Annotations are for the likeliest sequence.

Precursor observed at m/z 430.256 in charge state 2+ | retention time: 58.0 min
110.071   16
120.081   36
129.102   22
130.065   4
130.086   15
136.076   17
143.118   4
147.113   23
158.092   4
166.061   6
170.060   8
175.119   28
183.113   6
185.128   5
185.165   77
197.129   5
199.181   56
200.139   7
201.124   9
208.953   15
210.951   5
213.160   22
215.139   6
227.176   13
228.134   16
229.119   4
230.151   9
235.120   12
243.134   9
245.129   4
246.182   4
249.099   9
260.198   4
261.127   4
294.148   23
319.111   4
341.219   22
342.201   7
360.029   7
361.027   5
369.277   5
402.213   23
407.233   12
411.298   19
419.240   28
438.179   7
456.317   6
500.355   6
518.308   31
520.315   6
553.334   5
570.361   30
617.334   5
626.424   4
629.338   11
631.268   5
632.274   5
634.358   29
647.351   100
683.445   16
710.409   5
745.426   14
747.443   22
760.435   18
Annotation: 175.119 is y1 +R; 419.240 is y3 +PF; 518.308 is y4 +V; 647.351 is y5 +E; 760.435 is y6 +I; 213.160 is b2 +VI; 342.201 is b3 +E; 158.092 is y1-NH3; 402.213 is y3-NH3; 629.338 is y5-H2O; 520.315 is b5-H2O; 185.165 is a2; 197.129 is int. VP; 201.124 is int. EV-CO; 215.139 is int. IE-CO; 229.119 is int. EV; 243.134 is int. IE; 245.129 is int. PF; 120.081 is F immonium
Proposed peptides:
1) VIEVPFR (98%)
Modifications: none | Formula: C41H66N10O10 | Theoretical neutral mass: 858.4963 Da | Share of listed intensity explained: 44% | Backbone bonds with an ion: 5 of 6 | Source protein: 6-carboxy-5,6,7,8-tetrahydropterin synthase (queD, A0A857DLF6) | Location: 95-101 | Measured neutral mass: 858.497 Da | Order not shown by the fragments: P5-F6

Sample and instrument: Organism of origin: Dehalobacter restrictus. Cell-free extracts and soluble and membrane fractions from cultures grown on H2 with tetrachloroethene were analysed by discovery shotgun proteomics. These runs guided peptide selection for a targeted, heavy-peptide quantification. Protein cleavage by trypsin. The instrument was Orbitrap Exploris 480, and the fragmentation method was HCD.